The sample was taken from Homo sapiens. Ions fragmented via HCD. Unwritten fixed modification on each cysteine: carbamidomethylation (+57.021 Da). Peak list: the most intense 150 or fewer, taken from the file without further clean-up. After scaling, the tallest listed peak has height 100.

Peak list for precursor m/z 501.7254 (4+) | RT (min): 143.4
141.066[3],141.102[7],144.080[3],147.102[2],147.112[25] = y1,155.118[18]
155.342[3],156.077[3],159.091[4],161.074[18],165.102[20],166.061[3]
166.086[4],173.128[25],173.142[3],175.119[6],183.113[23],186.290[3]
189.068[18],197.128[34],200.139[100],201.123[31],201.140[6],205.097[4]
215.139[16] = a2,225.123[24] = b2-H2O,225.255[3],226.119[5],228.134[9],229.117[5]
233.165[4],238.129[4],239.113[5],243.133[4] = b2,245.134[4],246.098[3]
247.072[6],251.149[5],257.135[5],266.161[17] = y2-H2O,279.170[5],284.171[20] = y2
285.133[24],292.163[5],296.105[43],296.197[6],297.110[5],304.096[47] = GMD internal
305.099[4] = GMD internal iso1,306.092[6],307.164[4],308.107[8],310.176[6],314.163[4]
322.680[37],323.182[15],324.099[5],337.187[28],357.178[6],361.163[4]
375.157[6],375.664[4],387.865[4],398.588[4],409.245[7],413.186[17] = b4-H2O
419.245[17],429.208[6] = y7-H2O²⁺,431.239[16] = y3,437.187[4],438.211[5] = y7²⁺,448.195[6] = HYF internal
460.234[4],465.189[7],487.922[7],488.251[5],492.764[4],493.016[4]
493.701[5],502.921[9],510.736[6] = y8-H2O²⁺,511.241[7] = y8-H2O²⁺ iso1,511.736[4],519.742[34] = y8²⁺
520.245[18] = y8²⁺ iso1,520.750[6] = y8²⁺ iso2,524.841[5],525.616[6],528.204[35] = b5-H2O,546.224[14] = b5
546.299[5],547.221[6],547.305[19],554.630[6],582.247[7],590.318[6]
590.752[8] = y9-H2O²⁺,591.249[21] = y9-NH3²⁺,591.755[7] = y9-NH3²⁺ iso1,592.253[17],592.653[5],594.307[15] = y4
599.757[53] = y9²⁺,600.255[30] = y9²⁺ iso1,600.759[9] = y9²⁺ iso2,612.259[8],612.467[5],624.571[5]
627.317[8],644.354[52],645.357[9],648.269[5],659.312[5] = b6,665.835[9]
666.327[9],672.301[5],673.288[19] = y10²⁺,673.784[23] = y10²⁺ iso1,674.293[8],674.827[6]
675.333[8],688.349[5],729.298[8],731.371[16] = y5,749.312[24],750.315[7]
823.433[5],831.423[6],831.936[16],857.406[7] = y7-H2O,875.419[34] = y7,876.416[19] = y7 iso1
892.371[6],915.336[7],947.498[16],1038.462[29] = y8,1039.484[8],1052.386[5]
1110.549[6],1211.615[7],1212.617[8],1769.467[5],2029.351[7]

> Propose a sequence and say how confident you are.
ELGMDLFCYGSHYFHK (99%)
Likely co-fragmented peptide: NILSILHTYSSLNHVYK (4+), giving b2 at 228.134, y2 at 310.176, y3 at 409.245, y4 at 546.299, y8 at 947.498, y9 at 1110.549